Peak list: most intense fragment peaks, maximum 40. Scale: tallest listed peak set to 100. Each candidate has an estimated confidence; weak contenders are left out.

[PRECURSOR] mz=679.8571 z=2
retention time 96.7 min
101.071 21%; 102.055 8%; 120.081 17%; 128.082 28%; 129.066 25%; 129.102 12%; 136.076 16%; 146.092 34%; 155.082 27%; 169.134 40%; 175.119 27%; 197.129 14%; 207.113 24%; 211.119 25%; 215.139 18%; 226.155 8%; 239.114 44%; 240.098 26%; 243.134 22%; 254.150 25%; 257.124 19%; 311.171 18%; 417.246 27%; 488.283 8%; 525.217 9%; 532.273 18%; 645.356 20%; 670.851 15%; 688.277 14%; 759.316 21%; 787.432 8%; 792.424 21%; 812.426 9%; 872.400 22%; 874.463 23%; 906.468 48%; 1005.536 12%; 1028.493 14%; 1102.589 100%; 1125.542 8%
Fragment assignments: 1102.589 [y9] | 906.468 [y7] | 239.114 [b2-H2O] | 169.134 [PV-CO internal] | 175.119 [y1] | 417.246 [y3] | 240.098 [b2-NH3] | 243.134 [LE internal] | 792.424 [y6] | 101.071 [a1] | 645.356 [y5] | 257.124 [b2] | 311.171 [PVN internal] | 215.139 [LE-CO internal] | 532.273 [y4] | 120.081 [imm. F] | 670.851 [p-H2O 2+] | 197.129 [PV internal] | 1005.536 [y8] | 102.055 [imm. E]
Best candidate: QQPVNFLDLER
Estimated confidence: 0.99
Other contenders: n/a
Modified residues: none
Monoisotopic mass: 1357.6990 Da
Error: +0.5 ppm
Explained intensity: 60%
Backbone bonds with an ion: 8 of 10
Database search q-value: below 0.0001
Species: Dicentrarchus labrax
Residues whose order the peaks leave open: L9-E10

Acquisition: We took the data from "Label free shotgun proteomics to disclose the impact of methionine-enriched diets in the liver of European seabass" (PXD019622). The origin of the sample is Dicentrarchus labrax. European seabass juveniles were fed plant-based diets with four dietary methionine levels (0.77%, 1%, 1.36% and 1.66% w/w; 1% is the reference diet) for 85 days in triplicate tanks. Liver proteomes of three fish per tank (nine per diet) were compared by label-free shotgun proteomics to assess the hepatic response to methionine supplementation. Conditions of this sample: material: liver; time: 85 days of feeding. Digestion enzyme: trypsin. Spectra were acquired on Q Exactive.